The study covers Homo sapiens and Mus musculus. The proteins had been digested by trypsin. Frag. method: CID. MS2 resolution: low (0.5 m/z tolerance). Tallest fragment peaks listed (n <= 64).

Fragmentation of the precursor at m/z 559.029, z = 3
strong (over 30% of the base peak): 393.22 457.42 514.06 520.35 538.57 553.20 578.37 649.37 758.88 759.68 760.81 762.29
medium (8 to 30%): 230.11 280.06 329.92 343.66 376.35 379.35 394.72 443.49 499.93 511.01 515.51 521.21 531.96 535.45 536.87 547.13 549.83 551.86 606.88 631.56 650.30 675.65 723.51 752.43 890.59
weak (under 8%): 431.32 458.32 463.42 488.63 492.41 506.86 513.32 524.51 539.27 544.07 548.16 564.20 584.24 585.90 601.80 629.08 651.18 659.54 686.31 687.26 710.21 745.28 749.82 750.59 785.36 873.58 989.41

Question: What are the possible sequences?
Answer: (tmt)-K(tmt)VVQLEGSK(tmt) [confident]

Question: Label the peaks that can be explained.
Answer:
- b2++, 343.66
- y1, 376.35
- b3++, 393.22
- b4++, 457.42
- y2, 463.42
- b5++, 514.06
- y3, 520.35
- y3 M+1, 521.21
- precursor-H2O+++, 553.20
- b6++, 578.37
- b7++, 606.88
- y4, 649.37
- y4 M+1, 650.30
- y5, 762.29
- y6, 890.59
- y7, 989.41